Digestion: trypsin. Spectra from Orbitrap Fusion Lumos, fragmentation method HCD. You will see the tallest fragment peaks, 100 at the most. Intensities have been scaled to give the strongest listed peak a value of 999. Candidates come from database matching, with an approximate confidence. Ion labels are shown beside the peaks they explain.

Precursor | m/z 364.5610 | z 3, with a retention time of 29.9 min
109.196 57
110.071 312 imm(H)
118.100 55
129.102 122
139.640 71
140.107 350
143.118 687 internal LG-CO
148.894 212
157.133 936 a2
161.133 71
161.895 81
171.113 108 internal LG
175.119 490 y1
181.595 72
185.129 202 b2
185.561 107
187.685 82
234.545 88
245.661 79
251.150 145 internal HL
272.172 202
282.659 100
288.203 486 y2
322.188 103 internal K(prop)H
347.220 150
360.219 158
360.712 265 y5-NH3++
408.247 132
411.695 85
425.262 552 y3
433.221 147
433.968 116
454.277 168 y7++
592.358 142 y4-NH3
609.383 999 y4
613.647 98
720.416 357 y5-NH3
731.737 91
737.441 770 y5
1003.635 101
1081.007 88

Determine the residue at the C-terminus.
R, arginine.

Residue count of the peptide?
A total of 9 residues.

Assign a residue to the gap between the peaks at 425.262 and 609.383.
Measured gap 184.121 versus residue mass 184.121: a match to lysine (K) with propionylation.

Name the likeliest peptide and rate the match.
ALGLQK(prop)HLR
Certainty: 0.90
Other possibilities: -

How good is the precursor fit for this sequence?
Computed m/z 364.5610, giving +0.1 ppm error.